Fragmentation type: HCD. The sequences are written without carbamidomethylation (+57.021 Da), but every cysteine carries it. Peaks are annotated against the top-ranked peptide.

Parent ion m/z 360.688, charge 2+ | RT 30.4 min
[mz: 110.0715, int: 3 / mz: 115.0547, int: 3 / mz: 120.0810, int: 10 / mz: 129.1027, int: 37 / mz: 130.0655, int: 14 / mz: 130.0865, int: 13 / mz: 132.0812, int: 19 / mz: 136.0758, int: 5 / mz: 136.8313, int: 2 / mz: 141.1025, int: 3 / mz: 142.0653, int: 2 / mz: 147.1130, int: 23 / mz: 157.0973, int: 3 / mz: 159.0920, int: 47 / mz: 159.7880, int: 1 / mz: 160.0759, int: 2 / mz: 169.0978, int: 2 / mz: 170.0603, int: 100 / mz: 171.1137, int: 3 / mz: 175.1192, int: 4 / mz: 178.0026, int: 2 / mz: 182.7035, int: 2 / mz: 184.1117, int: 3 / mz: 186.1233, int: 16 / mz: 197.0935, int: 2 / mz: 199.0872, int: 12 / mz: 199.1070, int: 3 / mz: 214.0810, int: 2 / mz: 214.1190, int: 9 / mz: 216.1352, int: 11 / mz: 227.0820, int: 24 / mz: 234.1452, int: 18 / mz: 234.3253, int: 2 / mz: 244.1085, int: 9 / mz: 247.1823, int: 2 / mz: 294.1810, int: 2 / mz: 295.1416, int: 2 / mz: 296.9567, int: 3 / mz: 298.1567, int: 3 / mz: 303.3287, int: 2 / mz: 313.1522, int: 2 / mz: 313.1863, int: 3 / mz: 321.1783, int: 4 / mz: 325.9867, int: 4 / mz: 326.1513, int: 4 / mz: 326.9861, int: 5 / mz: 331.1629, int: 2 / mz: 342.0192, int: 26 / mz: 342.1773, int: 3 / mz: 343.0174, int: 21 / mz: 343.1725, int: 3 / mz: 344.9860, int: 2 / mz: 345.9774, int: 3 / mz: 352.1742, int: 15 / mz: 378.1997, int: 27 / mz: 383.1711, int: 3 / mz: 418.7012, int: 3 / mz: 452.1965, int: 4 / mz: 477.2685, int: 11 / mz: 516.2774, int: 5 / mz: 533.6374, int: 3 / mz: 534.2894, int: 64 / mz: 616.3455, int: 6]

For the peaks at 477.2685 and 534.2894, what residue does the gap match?
A gap of 57.0209 fits glycine (G), residue mass 57.0215.

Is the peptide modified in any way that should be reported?
The answer is no.

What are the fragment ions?
147.1130 y1 +K, 234.1452 y2 +S, 321.1783 y3 +S, 378.1997 y4 +G, 477.2685 y5 +V, 534.2894 y6 +G, 244.1085 b2 +WG, 129.1027 y1-H2O, 130.0865 y1-NH3, 216.1352 y2-H2O, 516.2774 y6-H2O, 352.1742 p-NH3^2+, 214.1190 int(GVG), 331.1629 int(VGSS), 159.0920 imm. W

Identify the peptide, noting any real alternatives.
WGVGSSK 0.99

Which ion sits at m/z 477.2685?
The m/z 477.2685 peak is y5, meaning the last 5 residues (VGSSK), charge 1+.

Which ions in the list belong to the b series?
b2.